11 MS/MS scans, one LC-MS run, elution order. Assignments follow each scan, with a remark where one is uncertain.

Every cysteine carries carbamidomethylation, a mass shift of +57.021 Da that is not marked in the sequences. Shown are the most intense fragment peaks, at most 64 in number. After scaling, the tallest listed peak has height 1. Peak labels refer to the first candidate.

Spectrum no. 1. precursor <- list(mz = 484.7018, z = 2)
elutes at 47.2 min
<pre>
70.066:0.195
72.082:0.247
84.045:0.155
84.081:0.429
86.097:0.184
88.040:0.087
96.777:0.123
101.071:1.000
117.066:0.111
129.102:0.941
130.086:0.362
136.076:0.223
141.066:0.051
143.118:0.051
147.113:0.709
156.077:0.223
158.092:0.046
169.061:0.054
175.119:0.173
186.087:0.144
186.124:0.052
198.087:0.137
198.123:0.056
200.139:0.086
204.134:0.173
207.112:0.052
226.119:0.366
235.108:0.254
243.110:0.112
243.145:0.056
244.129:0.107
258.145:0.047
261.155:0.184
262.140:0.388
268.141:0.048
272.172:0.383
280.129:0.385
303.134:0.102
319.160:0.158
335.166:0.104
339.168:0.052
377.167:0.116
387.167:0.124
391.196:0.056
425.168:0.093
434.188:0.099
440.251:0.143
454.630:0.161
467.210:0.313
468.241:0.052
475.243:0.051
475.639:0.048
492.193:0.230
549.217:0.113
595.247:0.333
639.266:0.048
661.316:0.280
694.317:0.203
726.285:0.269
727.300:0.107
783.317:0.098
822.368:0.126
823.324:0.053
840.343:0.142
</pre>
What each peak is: no assignments
Proposed sequence: none found

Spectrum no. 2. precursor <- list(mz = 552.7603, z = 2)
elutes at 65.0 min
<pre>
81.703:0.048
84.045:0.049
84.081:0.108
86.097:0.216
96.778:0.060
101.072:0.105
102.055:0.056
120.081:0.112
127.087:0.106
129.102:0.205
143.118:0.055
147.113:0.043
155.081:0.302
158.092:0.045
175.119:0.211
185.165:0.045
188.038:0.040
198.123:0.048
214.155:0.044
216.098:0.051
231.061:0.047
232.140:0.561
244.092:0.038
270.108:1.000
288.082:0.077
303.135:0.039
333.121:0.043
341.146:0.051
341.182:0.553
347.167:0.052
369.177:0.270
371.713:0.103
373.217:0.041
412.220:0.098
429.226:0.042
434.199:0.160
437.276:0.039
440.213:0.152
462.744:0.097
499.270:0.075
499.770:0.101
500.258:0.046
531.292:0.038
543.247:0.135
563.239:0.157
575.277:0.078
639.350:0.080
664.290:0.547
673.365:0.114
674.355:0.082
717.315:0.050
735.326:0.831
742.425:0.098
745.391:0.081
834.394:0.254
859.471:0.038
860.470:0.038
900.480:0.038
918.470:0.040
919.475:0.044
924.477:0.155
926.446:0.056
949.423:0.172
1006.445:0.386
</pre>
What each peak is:
ion	m/z
y1 +R	175.119
y3 +GD	347.167
y5 +EV	575.277
b2 +DD	231.061
b3 +G	288.082
y1-NH3	158.092
precursor-H2O^2	543.247
immonium E-H2O	84.045
immonium E	102.055
Proposed sequence: DDGAAVEVGDR at M+1, 0.75

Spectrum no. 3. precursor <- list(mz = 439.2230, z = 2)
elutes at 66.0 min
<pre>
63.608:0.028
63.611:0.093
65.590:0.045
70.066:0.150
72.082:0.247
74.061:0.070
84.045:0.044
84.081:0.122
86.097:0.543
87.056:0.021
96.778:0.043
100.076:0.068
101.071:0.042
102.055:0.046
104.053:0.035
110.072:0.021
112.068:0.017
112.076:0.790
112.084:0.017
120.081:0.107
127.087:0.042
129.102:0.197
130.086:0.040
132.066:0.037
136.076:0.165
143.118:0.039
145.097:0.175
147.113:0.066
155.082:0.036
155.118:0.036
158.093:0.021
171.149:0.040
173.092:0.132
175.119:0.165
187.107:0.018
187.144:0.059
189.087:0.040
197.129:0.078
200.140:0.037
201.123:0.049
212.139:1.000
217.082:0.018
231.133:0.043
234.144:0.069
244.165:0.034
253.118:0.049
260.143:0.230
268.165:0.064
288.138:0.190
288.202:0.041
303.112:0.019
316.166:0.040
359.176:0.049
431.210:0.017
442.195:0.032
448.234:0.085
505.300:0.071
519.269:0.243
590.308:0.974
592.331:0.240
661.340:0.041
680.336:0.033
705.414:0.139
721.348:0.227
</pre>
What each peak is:
ion	m/z
y1 +R	175.119
y2 +L	288.202
y3 +C	448.234
y4 +A	519.269
y5 +A	590.308
y6 +M	721.348
b2 +K[+27.9949]M	288.138
b3 +A	359.176
y1-NH3	158.093
y3-NH3	431.210
a1	129.102
internal-AAC	303.112
immonium L/I	86.097
immonium M	104.053
Proposed sequence: K[+27.9949]MAACLR, 0.90

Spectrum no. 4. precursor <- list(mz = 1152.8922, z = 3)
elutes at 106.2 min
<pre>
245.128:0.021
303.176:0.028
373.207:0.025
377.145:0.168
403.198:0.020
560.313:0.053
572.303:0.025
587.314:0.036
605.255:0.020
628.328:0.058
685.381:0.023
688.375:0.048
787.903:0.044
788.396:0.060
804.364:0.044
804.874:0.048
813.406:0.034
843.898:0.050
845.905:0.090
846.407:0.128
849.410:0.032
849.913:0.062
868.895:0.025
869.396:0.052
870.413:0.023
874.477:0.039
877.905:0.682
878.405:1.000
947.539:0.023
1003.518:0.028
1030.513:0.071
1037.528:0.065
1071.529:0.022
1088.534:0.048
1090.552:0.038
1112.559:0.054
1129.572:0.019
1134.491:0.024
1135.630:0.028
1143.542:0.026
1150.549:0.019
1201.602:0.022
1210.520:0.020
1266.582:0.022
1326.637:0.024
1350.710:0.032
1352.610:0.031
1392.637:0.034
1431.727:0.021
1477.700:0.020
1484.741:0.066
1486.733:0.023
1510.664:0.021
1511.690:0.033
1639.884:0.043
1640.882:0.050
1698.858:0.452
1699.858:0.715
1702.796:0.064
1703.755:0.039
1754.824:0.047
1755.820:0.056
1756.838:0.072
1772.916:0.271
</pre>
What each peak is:
ion	m/z
y2 +QR	303.176
y5 +GSI	560.313
y8 +SVQ	874.477
y9 +E	1003.518
y10 +M[+15.9949]	1150.549
y12 +SD	1352.610
y14 +SA	1510.664
y15^2 +P	804.364
y16 +F	1754.824
y16^2	877.905
b5	587.314
b6 +T	688.375
b29^2	1477.700
y16-CH4SO^2	845.905
y16-H2O^2	868.895
y16-NH3^2	869.396
b26-H2O^2	1326.637
internal-FPSA	403.198
y16-CH4SO^2 M+1	846.407
y16^2 M+1	878.405
y16 M+1	1755.820
y16 M+2	1756.838
Proposed sequence: MKS[+27.9949]VITTVVGAADSASRFPSASDM[+15.9949]ESVQGSIQR, 0.20 or MK[+27.9949]SVITTVVGAADSASRFPSASDM[+15.9949]ESVQGSIQR, 0.05

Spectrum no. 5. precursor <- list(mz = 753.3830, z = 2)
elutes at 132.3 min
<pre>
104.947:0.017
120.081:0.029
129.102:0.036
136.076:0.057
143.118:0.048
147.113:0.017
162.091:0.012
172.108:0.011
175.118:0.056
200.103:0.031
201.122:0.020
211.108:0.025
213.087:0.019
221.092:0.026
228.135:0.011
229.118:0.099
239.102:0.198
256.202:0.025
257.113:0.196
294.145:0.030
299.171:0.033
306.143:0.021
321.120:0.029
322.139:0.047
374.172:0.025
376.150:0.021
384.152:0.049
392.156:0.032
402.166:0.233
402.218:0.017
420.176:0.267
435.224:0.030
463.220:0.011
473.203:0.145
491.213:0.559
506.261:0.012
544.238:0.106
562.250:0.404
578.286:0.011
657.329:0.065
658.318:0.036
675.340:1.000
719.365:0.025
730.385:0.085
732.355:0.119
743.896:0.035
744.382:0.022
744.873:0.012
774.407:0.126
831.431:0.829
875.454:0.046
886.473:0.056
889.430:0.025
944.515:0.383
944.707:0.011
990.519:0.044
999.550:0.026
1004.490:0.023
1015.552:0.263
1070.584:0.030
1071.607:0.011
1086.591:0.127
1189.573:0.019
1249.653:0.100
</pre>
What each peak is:
ion	m/z
y1 +R	175.118
y6	578.286
y8 +VP	774.407
y10 +LG	944.515
y11 +A	1015.552
y12 +A	1086.591
y13 +Y	1249.653
b2 +[+26.0157]-ET	257.113
b3 +Y	420.176
b4 +A	491.213
b5 +A	562.250
b6 +L	675.340
b7 +G	732.355
b8 +V	831.431
y7-NH3	658.318
b2-H2O	239.102
b3-H2O	402.166
b4-H2O	473.203
b5-H2O	544.238
b6-H2O	657.329
a2	229.118
a4	463.220
precursor-H2O^2	744.382
precursor-NH3^2	744.873
internal-YAA	306.143
immonium Y	136.076
Proposed sequence: [+26.0157]-ETYAALGVPTGSASR, 0.90

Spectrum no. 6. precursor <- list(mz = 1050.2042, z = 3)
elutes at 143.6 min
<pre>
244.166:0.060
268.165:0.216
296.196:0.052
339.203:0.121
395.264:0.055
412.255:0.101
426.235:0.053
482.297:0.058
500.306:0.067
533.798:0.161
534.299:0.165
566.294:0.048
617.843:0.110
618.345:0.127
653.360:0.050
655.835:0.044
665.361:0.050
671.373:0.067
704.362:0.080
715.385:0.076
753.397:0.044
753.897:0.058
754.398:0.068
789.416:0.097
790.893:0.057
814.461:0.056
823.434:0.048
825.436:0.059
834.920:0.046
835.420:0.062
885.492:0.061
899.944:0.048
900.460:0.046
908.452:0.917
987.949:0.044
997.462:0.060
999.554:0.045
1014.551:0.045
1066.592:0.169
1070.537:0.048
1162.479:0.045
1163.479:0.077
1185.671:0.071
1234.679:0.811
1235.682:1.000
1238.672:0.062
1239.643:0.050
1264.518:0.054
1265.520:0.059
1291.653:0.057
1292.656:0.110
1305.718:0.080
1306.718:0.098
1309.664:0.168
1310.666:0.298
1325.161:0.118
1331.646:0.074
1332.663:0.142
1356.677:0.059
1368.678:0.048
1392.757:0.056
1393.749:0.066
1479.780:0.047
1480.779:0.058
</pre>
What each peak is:
ion	m/z
y2 +PK	244.166
y4 +PA	412.255
y7 +TSA	671.373
y11	1066.592
y11^2	533.798
y13 +PA	1234.679
y13^2	617.843
y14 +A	1305.718
y14^2	653.360
y15 +S	1392.757
y16 +S	1479.780
y29^2	1325.161
y30^2 +S	1368.678
b5	500.306
b14	1331.646
b3-H2O	296.196
b4-H2O	395.264
b5-H2O	482.297
internal-APV	268.165
internal-AAPV	339.203
internal-PVAAS	426.235
y11^2 M+1	534.299
y13^2 M+1	618.345
y13 M+1	1235.682
y14 M+1	1306.718
y15 M+1	1393.749
y16 M+1	1480.779
Proposed sequence: ILSVSPAGEESPAAPVAASSAPAPQAVTSAPAPK + a sodium ion in place of a proton (+21.982 Da) (site open), 0.40

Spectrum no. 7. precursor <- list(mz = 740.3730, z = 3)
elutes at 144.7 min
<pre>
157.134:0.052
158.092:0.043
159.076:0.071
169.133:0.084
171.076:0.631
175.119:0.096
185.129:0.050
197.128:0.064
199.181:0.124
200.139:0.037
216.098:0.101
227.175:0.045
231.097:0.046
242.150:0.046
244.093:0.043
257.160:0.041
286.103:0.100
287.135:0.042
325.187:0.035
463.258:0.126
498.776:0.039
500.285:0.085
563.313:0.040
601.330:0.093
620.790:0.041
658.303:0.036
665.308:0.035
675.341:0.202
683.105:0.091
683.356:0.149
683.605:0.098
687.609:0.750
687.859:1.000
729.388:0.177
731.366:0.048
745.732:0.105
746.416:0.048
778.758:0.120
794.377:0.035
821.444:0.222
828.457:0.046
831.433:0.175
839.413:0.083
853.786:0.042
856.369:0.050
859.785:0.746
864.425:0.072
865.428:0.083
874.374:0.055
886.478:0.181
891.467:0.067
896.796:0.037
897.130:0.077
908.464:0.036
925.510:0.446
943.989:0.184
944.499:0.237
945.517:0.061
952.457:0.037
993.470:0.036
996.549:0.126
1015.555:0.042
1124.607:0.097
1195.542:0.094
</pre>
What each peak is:
ion	m/z
y1 +R	175.119
y8	864.425
y9 +E	993.470
y15^2	794.377
b2 +VP	197.128
b11	1124.607
y1-NH3	158.092
a2	169.133
y8 M+1	865.428
Proposed sequence: VPIAHIHGGELTEGAFDDAIR at M+1, 0.45

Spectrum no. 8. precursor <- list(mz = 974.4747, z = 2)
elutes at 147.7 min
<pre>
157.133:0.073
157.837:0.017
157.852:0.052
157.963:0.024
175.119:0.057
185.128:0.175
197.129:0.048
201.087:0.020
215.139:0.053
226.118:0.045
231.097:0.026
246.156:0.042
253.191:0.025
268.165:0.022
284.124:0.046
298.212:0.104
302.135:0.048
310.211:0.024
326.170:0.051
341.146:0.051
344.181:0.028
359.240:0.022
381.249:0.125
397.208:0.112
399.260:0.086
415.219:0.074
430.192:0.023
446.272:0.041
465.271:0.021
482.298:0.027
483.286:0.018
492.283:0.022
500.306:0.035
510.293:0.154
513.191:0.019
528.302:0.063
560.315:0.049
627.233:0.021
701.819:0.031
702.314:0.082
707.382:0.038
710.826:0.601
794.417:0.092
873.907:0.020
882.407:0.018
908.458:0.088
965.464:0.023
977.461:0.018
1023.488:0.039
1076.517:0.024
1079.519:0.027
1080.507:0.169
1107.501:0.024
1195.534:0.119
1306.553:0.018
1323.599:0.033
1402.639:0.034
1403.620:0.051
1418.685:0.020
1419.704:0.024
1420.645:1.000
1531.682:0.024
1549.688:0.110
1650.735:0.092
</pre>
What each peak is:
ion	m/z
y1 +R	175.119
y2 +A	246.156
y3 +L	359.240
y4 +S	446.272
y5 +N	560.315
y6 +F	707.382
y7 +S	794.417
y8 +N	908.458
y9 +N[+0.9840]	1023.488
y10 +G	1080.507
y11 +D	1195.534
y12 +Q	1323.599
y13 +P	1420.645
y13^2	710.826
y14 +E	1549.688
y15 +T	1650.735
y16^2 +L	882.407
b2 +AL	185.128
b3 +L	298.212
b4 +T	399.260
b5 +E	528.302
y12-NH3	1306.553
y13-H2O	1402.639
y13-NH3	1403.620
y13-H2O^2	701.819
y13-NH3^2	702.314
y14-H2O	1531.682
y16-NH3^2	873.907
b4-H2O	381.249
b5-H2O	510.293
a2	157.133
a5	500.306
precursor-H2O^2	965.464
internal-LT-H2O	197.129
internal-LT	215.139
internal-PQ	226.118
internal-TE	231.097
internal-LTE-H2O	326.170
internal-PQD	341.146
internal-LTE	344.181
internal-PQDGN[+0.9840]	513.191
internal-PQDGN[+0.9840]N	627.233
Proposed sequence: ALLTEPQDGN[+0.9840]NSFNSLAR, 0.95

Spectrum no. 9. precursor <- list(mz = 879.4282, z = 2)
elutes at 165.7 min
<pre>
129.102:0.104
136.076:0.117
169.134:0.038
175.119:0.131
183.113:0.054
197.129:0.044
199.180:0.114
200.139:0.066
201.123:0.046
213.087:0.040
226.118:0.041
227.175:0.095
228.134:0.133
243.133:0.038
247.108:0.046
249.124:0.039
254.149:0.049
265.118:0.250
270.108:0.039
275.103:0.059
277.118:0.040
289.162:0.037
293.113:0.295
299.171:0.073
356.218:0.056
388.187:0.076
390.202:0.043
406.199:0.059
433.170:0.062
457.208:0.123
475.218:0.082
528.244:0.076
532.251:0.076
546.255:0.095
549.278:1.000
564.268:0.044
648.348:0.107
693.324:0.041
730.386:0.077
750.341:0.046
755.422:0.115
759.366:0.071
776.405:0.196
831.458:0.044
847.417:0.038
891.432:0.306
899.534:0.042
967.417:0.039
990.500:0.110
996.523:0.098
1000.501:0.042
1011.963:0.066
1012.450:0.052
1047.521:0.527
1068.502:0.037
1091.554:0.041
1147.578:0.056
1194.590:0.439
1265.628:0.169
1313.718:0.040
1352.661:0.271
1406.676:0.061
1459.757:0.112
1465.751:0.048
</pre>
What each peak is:
ion	m/z
y1 +R	175.119
y2 +N	289.162
y4 +PY	549.278
y5 +V	648.348
y6 +Q	776.405
y7 +D	891.432
y8 +V	990.500
y9 +G	1047.521
y10 +F	1194.590
y11 +A	1265.628
y12 +S	1352.661
y13 +L	1465.751
b2 +EY	293.113
b3 +L	406.199
b5 +SA	564.268
y4-NH3	532.251
b2-H2O	275.103
b3-H2O	388.187
b4-H2O	475.218
b5-H2O	546.255
b6-H2O	693.324
b7-H2O	750.341
a2	265.118
internal-VP-CO	169.134
internal-LS-H2O	183.113
internal-VP	197.129
internal-QV-CO	200.139
internal-LS	201.123
internal-QV	228.134
immonium Y	136.076
Proposed sequence: EYLSAFGVDQVPYNR, 0.99

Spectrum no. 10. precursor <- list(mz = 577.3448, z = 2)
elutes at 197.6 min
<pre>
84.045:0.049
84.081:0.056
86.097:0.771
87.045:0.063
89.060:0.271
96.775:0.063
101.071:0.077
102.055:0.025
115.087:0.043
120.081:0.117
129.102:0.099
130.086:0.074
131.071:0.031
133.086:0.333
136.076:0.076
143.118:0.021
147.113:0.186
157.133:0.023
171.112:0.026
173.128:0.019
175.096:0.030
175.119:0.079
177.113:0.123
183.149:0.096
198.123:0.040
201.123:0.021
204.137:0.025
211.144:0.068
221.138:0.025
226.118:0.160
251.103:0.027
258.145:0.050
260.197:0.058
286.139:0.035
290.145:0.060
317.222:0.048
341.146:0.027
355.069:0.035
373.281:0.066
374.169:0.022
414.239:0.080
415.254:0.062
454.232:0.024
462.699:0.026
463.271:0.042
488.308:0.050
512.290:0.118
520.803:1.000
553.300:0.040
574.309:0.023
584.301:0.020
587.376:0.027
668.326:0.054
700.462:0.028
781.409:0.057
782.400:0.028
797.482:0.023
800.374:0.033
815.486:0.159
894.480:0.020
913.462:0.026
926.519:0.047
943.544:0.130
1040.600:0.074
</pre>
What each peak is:
ion	m/z
y1 +K	147.113
y2 +L	260.197
y3 +L	373.281
y4 +D	488.308
y5 +V	587.376
y6 +L	700.462
y7 +S[+27.9949]	815.486
y8 +Q	943.544
y9 +P	1040.600
y9^2	520.803
b2 +IP	211.144
b4 +QS[+27.9949]	454.232
b7 +LVD	781.409
y1-H2O	129.102
y1-NH3	130.086
y7-H2O	797.482
y8-NH3	926.519
y8-H2O^2	463.271
y9-NH3^2	512.290
a2	183.149
internal-PQ-CO	198.123
internal-PQ	226.118
internal-PQS[+27.9949]	341.146
internal-PQS[+27.9949]LV	553.300
internal-PQS[+27.9949]LVD	668.326
immonium Q-NH3	84.045
immonium K-NH3	84.081
immonium L/I	86.097
immonium Q	101.071
Proposed sequence: IPQS[+27.9949]LVDLLK, 0.90

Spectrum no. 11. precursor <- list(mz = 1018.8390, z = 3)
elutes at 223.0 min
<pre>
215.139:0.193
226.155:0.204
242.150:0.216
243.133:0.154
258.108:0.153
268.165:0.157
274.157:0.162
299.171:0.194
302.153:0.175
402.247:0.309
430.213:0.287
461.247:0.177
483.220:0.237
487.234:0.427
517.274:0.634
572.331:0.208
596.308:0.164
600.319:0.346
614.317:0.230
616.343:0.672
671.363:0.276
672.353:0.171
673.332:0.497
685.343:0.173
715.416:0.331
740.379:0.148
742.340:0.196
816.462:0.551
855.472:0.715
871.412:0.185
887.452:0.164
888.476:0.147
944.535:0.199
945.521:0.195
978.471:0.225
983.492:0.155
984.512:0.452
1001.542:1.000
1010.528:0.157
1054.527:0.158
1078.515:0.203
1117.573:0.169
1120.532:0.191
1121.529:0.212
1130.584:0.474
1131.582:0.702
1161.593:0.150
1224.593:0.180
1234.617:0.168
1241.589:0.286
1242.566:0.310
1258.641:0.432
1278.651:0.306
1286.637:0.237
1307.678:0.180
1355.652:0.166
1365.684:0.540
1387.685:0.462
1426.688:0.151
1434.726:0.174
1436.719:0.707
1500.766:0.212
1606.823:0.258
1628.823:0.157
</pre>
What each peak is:
ion	m/z
y3 +QVR	402.247
y4 +D	517.274
y5 +V	616.343
y6 +V	715.416
y7 +T	816.462
y9 +GQ	1001.542
y10 +E	1130.584
y11 +Q	1258.641
y12 +E	1387.685
y13 +L	1500.766
y14 +Q	1628.823
b2 +EI	243.133
b6	614.317
b7 +A	685.343
b9 +N[+0.9840]A	871.412
b12 +DQQ	1242.566
b13 +L	1355.652
b14 +A	1426.688
y9-NH3	984.512
b5-H2O	483.220
b6-H2O	596.308
a2	215.139
internal-QL	242.150
internal-EQ	258.108
Proposed sequence: EISNGIAN[+0.9840]ADQQLAQLEQEGQTVVDQVR, 0.80 or EISNGIANADQQ[+0.9840]LAQLEQEGQTVVDQVR, 0.10 or EISNGIANADQ[+0.9840]QLAQLEQEGQTVVDQVR, 0.05

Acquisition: Conditions of this sample: organism: Synechococcus; treatment: cyanophage infection. For digestion, trypsin was used. Acquired on Q Exactive with HCD.